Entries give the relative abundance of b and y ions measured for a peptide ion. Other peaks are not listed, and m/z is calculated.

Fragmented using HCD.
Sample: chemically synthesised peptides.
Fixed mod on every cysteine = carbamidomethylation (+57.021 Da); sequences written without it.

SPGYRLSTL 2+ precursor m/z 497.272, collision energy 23
[
132.10,12 "y(1)"
185.09,21 "b(2)"
233.15,15 "y(2)"
242.11,5 "b(3)"
320.18,2 "y(3)"
337.68,1 "b(6) 2+"
381.20,4 "b(7) 2+"
405.18,2 "b(4)"
405.23,4 "y(7) 2+"
431.72,17 "b(8) 2+"
433.27,2 "y(4)"
453.76,100 "y(8) 2+"
561.28,3 "b(5)"
589.37,6 "y(5)"
674.36,4 "b(6)"
752.43,5 "y(6)"
761.39,8 "b(7)"
809.45,34 "y(7)"
862.44,9 "b(8)"
906.50,3 "y(8)"
]

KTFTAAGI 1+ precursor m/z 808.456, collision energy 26
[
189.12,2 "y(2)"
230.15,3 "b(2)"
260.16,4 "y(3)"
331.20,4 "y(4)"
377.22,9 "b(3)"
432.25,6 "y(5)"
478.27,15 "b(4)"
549.30,53 "b(5)"
579.31,14 "y(6)"
620.34,100 "b(6)"
677.36,38 "b(7)"
680.36,9 "y(7)"
]

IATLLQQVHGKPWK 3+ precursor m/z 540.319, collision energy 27
[
147.11,1 "y(1)"
185.13,25 "b(2)"
286.18,6 "b(3)"
399.26,2 "b(4)"
430.24,6 "y(3)"
490.28,2 "y(8) 2+"
554.31,10 "y(9) 2+"
610.85,38 "y(10) 2+"
615.36,4 "y(5)"
667.39,21 "y(11) 2+"
717.91,100 "y(12) 2+"
752.42,4 "y(6)"
753.43,48 "y(13) 2+"
851.49,1 "y(7)"
979.55,1 "y(8)"
1107.61,1 "y(9)"
]

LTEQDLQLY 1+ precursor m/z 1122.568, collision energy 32
[
182.08,20 "y(1)"
215.14,26 "b(2)"
295.17,7 "y(2)"
344.18,15 "b(3)"
472.24,27 "b(4)"
587.27,100 "b(5)"
700.35,29 "b(6)"
828.41,20 "b(7)"
941.49,6 "b(8)"
]

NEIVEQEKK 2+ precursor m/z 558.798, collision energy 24
[
147.11,18 "y(1)"
244.09,89 "b(2)"
275.21,25 "y(2)"
357.18,52 "b(3)"
437.26,32 "y(7) 2+"
456.25,5 "b(4)"
501.78,20 "y(8) 2+"
532.31,5 "y(4)"
661.35,33 "y(5)"
760.42,100 "y(6)"
842.39,15 "b(7)"
873.50,94 "y(7)"
970.48,4 "b(8)"
]

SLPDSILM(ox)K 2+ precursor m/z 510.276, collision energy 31
[
147.11,5 "y(1)"
201.12,13 "b(2)"
294.15,7 "y(2)"
407.23,8 "y(3)"
410.22,100 "y(7) 2+"
413.20,4 "b(4)"
520.32,2 "y(4)"
607.35,17 "y(5)"
722.38,18 "y(6)"
819.43,40 "y(7)"
]

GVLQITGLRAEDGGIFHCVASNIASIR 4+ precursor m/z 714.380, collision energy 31
[
157.10,18 "b(2)"
175.12,5 "y(1)"
270.18,18 "b(3)"
375.24,5 "y(3)"
398.24,9 "b(4)"
446.27,14 "y(4)"
511.32,5 "b(5)"
559.36,3 "y(5)"
612.37,3 "b(6)"
614.32,18 "y(11) 2+"
673.40,5 "y(6)"
675.35,3 "b(19) 3+"
684.37,3 "b(14) 2+"
687.85,8 "y(12) 2+"
691.68,5 "y(19) 3+"
729.38,5 "y(20) 3+"
748.38,26 "y(21) 3+"
760.43,12 "y(7)"
782.07,77 "y(22) 3+"
801.41,20 "y(15) 2+"
819.76,100 "y(23) 3+"
831.47,26 "y(8)"
858.93,6 "y(16) 2+"
862.45,79 "y(24) 3+"
900.14,50 "y(25) 3+"
930.54,17 "y(9)"
958.97,2 "y(18) 2+"
1090.57,20 "y(10)"
1091.56,11 "b(21) 2+"
1227.63,5 "y(11)"
]

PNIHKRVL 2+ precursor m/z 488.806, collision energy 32
[
212.10,93 "b(2)"
325.19,19 "b(3)"
326.72,27 "y(5) 2+"
373.72,9 "b(6) 2+"
383.26,14 "y(6) 2+"
387.27,23 "y(3)"
440.28,33 "y(7) 2+"
515.37,61 "y(4)"
652.43,100 "y(5)"
765.51,53 "y(6)"
879.55,40 "y(7)"
]

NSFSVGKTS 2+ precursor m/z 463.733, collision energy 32
[
106.05,12 "y(1)"
202.08,88 "b(2)"
207.10,21 "y(2)"
335.19,21 "y(3)"
349.15,53 "b(3)"
392.21,94 "y(4)"
491.28,35 "y(5)"
578.31,100 "y(6)"
725.38,49 "y(7)"
812.41,13 "y(8)"
]

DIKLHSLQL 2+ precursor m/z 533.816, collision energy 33
[
132.10,100 "y(1)"
229.12,34 "b(2)"
260.16,45 "y(2)"
347.70,34 "b(6) 2+"
355.71,48 "y(6) 2+"
468.27,45 "b(8) 2+"
470.30,55 "b(4)"
476.30,25 "y(8) 2+"
597.34,36 "y(5)"
607.36,30 "b(5)"
694.39,32 "b(6)"
710.42,39 "y(6)"
807.47,61 "b(7)"
838.51,64 "y(7)"
935.53,18 "b(8)"
]

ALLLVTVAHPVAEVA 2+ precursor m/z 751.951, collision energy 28
[
185.13,44 "b(2)"
189.12,39 "y(2)"
298.21,100 "b(3)"
397.21,9 "y(8) 2+"
411.30,54 "b(4)"
510.36,32 "b(5)"
585.32,24 "y(6)"
611.41,9 "b(6)"
657.89,6 "b(13) 2+"
722.38,13 "y(7)"
793.42,25 "y(8)"
892.49,21 "y(9)"
918.58,14 "b(9)"
993.54,75 "y(10)"
1092.60,59 "y(11)"
1114.70,8 "b(11)"
1185.74,12 "b(12)"
1205.69,25 "y(12)"
1314.78,62 "b(13)"
1318.77,8 "y(13)"
]

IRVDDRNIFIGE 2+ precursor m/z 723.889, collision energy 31
[
148.06,34 "y(1)"
205.08,25 "y(2)"
270.19,18 "b(2)"
318.17,7 "y(3)"
378.21,6 "b(6) 2+"
435.23,14 "b(7) 2+"
465.23,8 "y(4)"
484.29,100 "b(4)"
491.78,19 "b(8) 2+"
565.31,48 "b(9) 2+"
599.31,80 "b(5)"
621.85,48 "b(10) 2+"
650.36,25 "b(11) 2+"
667.35,11 "y(11) 2+"
755.42,9 "b(6)"
848.46,65 "y(7)"
963.49,78 "y(8)"
1078.52,6 "y(9)"
1177.58,22 "y(10)"
1333.69,8 "y(11)"
]

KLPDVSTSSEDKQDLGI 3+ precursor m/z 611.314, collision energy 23
[
132.10,35 "y(1)"
189.12,79 "y(2)"
242.19,13 "b(2)"
302.21,6 "y(3)"
320.69,1 "b(6) 2+"
414.73,1 "b(8) 2+"
454.27,4 "b(4)"
458.24,1 "b(9) 2+"
459.23,1 "y(8) 2+"
502.75,5 "y(9) 2+"
522.76,2 "b(10) 2+"
545.29,2 "y(5)"
546.26,3 "y(10) 2+"
553.33,15 "b(5)"
580.28,2 "b(11) 2+"
596.79,1 "y(11) 2+"
640.37,7 "b(6)"
644.33,3 "b(12) 2+"
673.39,7 "y(6)"
708.35,7 "b(13) 2+"
741.41,10 "b(7)"
765.87,65 "b(14) 2+"
788.41,18 "y(7)"
795.88,5 "y(15) 2+"
822.41,100 "b(15) 2+"
828.45,10 "b(8)"
850.92,80 "b(16) 2+"
852.42,2 "y(16) 2+"
915.48,4 "b(9)"
917.46,10 "y(8)"
1004.49,9 "y(9)"
1044.52,4 "b(10)"
1091.52,6 "y(10)"
1159.55,4 "b(11)"
]

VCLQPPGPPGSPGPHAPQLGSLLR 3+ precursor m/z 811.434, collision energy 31
[
175.12,7 "y(1)"
260.11,61 "b(2)"
373.19,22 "b(3)"
442.27,5 "y(8) 2+"
501.25,6 "b(4)"
545.34,4 "y(5)"
594.85,1 "y(11) 2+"
623.36,1 "y(12) 2+"
658.42,3 "y(6)"
671.88,12 "y(13) 2+"
715.40,2 "y(14) 2+"
743.91,2 "y(15) 2+"
786.48,1 "y(7)"
792.44,7 "y(16) 2+"
840.96,23 "y(17) 2+"
869.47,30 "y(18) 2+"
883.54,28 "y(8)"
918.00,32 "y(19) 2+"
954.57,8 "y(9)"
966.53,100 "y(20) 2+"
1188.68,3 "y(11)"
1245.71,2 "y(12)"
1342.76,11 "y(13)"
1429.79,1 "y(14)"
1486.81,2 "y(15)"
1583.87,4 "y(16)"
1737.94,2 "y(18)"
]